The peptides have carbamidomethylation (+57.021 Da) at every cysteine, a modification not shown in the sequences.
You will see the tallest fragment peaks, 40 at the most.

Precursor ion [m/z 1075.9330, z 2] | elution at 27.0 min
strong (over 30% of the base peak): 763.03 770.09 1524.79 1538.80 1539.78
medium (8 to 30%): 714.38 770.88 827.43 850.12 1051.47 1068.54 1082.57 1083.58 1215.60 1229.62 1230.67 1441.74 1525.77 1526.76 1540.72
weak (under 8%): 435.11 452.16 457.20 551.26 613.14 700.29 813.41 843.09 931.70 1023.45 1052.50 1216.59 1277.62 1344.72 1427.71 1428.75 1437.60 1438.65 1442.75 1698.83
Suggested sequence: no reliable match

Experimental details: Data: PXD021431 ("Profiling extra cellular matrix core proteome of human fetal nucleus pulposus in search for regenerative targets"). Sample: Homo sapiens. Conditions of this sample: material: nucleus pulposus tissue; extract: total protein (RIPA and 2% SDS), SDS-PAGE pre-fractionated. Proteolysis was carried out with trypsin. MS instrument: LTQ Orbitrap Velos | fragmentation: CID. Fragment m/z values are accurate only to about 0.5.